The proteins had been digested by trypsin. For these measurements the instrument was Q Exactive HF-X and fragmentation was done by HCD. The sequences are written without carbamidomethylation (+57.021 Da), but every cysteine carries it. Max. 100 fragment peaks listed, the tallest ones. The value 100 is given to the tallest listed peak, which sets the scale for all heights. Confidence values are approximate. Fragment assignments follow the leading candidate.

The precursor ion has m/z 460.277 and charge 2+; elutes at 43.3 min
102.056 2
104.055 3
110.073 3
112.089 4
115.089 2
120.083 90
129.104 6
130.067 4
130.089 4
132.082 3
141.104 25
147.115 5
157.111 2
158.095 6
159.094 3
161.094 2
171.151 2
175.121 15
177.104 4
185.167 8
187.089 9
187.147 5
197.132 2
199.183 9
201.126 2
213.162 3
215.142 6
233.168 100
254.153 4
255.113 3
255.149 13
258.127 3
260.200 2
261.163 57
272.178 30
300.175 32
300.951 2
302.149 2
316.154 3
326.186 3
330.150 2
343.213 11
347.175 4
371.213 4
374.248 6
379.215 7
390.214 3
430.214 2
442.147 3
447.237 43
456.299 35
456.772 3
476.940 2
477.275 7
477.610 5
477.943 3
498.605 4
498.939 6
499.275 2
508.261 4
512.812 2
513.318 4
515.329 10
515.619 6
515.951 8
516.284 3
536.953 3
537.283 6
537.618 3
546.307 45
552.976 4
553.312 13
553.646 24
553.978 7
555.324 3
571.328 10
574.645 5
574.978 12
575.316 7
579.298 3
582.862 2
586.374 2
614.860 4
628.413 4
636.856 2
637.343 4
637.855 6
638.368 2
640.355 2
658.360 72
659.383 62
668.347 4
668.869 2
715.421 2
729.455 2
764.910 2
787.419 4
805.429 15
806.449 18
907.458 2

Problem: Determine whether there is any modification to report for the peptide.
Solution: No, none to report.

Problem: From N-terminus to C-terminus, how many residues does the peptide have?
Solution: It has 9 residues.

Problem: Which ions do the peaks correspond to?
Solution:
ion	m/z
immonium R-NH3	112.089
immonium F	120.083
y1-H2O	157.111
y1-NH3	158.095
y1	175.121
int. IV-CO	185.167
int. IV	213.162
a2	233.168
b2	261.163
y3-NH3	302.149
b3	374.248
y4	390.214
y5-NH3	430.214
y5	447.237
y6	546.307

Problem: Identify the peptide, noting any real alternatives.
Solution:
* IFIVGASGR (confidence 99%)
Apparently also in the isolation window: LFSDIAPR, 2+, precursor 459.76. Ions: y3 343.213, y4 456.299, y5 571.328, y6 658.360, y7 805.429